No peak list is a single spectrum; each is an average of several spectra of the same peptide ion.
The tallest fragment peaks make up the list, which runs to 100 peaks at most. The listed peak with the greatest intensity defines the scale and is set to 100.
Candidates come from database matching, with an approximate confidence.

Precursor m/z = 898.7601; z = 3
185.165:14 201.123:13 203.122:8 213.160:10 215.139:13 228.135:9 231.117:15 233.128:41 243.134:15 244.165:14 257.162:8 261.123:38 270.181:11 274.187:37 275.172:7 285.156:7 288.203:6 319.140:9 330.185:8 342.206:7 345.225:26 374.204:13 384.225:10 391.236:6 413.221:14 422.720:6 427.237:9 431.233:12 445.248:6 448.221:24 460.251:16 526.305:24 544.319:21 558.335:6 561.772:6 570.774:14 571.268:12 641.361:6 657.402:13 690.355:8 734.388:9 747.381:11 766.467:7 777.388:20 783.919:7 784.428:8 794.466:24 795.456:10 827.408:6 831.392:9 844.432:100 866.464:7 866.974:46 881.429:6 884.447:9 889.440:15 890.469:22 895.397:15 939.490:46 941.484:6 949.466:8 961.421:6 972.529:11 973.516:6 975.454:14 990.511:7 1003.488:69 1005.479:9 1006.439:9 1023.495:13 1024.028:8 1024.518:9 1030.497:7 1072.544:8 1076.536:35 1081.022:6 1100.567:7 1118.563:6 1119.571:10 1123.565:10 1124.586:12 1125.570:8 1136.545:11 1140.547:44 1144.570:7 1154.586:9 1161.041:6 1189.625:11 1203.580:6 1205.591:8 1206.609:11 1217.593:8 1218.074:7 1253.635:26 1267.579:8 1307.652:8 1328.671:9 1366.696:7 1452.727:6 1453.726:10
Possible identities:
* PYLC(cam)TYYYEINNQKPPFNDVR [very high, 99%]
Mods: carbamidomethylation on C4 | Molecular formula: C124H176N30O36S | Share of listed intensity explained: 24% | Bond coverage: 10 of 20 | Source protein: Periplasmic oligopeptide-binding protein OppA (oppA, P23843)
Fragment assignments: 233.13 [a2]; 257.16 [y2-17]; 261.12 [b2]; 274.19 [y2]; 374.20 [b3]; 422.72 [y7^2]; 747.38 [y6]; 777.39 [y13-17^2]; 827.41 [y7-17]; 844.43 [y7]; 961.42 [b7]; 972.53 [y8]; 973.52 [y8 M+1]; 1030.50 [y16^2]; 1081.02 [y17^2]; 1161.04 [y18^2]; 1328.67 [y11]

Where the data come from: Sampled organism(s): Escherichia coli. The fragmentation method was HCD.